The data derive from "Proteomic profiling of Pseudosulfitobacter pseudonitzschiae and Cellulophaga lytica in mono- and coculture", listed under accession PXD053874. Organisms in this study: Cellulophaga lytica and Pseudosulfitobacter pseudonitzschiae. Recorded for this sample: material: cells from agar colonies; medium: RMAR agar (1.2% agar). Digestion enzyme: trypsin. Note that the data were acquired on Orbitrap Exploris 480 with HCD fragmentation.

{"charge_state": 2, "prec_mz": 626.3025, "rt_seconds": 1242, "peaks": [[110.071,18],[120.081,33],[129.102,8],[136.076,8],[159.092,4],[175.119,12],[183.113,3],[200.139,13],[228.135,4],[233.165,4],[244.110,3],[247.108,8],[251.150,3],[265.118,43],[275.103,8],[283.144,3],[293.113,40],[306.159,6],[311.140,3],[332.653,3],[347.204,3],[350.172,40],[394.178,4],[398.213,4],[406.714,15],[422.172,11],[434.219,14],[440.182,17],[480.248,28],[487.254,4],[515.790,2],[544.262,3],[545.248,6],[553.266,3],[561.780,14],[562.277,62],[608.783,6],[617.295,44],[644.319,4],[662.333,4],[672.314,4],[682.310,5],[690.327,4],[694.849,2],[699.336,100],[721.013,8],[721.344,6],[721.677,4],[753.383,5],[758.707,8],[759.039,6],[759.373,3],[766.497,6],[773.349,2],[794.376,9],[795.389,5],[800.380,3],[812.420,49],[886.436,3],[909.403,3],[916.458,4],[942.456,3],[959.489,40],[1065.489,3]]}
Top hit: EYFLHQQMR
Posterior probability: 0.99
Could also be: nothing close
Theoretical neutral mass: 1250.5866 Da
Source protein: Lon protease (lon, F0RGJ1)
Taxon: Cellulophaga lytica
Residues the ladder does not order: none
Annotated peaks: {"110.07": "Imm-H", "120.08": "Imm-F", "136.08": "Imm-Y", "175.12": "y_1", "251.15": "internal-LH", "265.12": "a_2", "275.10": "b_2-H2O", "283.14": "internal-YF-CO", "293.11": "b_2", "306.16": "y_2", "311.14": "internal-YF", "350.17": "y_5^2", "406.71": "y_6^2", "422.17": "b_3-H2O", "434.22": "y_3", "440.18": "b_3", "480.25": "y_7^2", "545.25": "y_4-NH3", "553.27": "b_4", "561.78": "y_8^2", "562.28": "y_4", "617.30": "prec-H2O^2", "662.33": "a_5", "672.31": "b_5-H2O", "682.31": "y_5-NH3", "690.33": "b_5", "699.34": "y_5", "795.39": "y_6-NH3", "800.38": "b_6-H2O", "812.42": "y_6", "942.46": "y_7-NH3", "959.49": "y_7"}